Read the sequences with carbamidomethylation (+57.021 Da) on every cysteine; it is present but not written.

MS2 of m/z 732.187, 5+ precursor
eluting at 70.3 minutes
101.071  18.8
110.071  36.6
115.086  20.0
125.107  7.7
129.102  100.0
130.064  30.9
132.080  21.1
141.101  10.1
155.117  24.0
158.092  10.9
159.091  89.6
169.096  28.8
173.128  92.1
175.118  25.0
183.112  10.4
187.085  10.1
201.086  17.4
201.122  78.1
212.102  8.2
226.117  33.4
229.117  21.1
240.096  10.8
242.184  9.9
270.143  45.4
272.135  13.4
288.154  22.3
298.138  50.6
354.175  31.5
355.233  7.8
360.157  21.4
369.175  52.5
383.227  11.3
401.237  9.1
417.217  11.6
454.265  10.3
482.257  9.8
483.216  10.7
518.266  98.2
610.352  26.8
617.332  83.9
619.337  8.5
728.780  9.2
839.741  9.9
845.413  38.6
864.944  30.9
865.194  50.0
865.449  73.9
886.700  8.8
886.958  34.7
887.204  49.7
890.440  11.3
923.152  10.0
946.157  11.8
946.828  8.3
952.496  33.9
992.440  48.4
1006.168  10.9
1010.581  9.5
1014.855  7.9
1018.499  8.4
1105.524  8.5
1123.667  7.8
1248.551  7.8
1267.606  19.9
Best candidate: LSSIIKPAEALPQQEVKPIHTQDDQSWVTQNR
Reliability: 90%
Mods: none
Elemental formula: C160H258N46O52
Theoretical neutral mass: 3655.8958 Da
Matched intensity: 61%
Backbone bonds with an ion: 12 of 31
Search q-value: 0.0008
Protein match: Bm6544 (Bm6544, A0A0I9N4S2)
Protein positions: 393-424
Taxon: Brugia malayi
Measured neutral mass: 3655.899 Da
Peak annotations:
101.071  18.8 imm Q
110.071  36.6 imm H
115.086  20.0 ?
125.107  7.7 ?
129.102  100.0 ?
130.064  30.9 ?
132.080  21.1 ?
141.101  10.1 internal-PA-CO
155.117  24.0 ?
158.092  10.9 y1-NH3+
159.091  89.6 imm W
169.096  28.8 internal-PA
173.128  92.1 a2+
175.118  25.0 y1+
183.112  10.4 b2-H2O+
187.085  10.1 ?
201.086  17.4 internal-AE
201.122  78.1 b2+
212.102  8.2 ?
226.117  33.4 internal-PQ
229.117  21.1 internal-EV
240.096  10.8 ?
242.184  9.9 internal-IK
270.143  45.4 b3-H2O+
272.135  13.4 y2-NH3+
288.154  22.3 b3+
298.138  50.6 internal-PAE
354.175  31.5 internal-PQQ
355.233  7.8 ?
360.157  21.4 ?
369.175  52.5 internal-PAEA
383.227  11.3 b4-H2O+
401.237  9.1 b4+
417.217  11.6 y3+
454.265  10.3 internal-EVKP
482.257  9.8 internal-PAEAL
483.216  10.7 internal-PQQE
518.266  98.2 y4+
610.352  26.8 ?
617.332  83.9 y5+
619.337  8.5 ?
728.780  9.2 prec-NH3^5
839.741  9.9 ?
845.413  38.6 y21+++
864.944  30.9 ?
865.194  50.0 ?
865.449  73.9 ?
886.700  8.8 ?
886.958  34.7 ?
887.204  49.7 ?
890.440  11.3 y7+
923.152  10.0 b25+++
946.157  11.8 ?
946.828  8.3 ?
952.496  33.9 ?
992.440  48.4 ?
1006.168  10.9 ?
1010.581  9.5 b10+
1014.855  7.9 ?
1018.499  8.4 y8+
1105.524  8.5 ?
1123.667  7.8 b11+
1248.551  7.8 y10+
1267.606  19.9 y21++

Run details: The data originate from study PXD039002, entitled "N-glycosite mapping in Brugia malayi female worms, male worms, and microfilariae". This one is from Brugia malayi. Digestion of the proteins employed trypsin. Mass spectrometer Q Exactive, fragmentation HCD.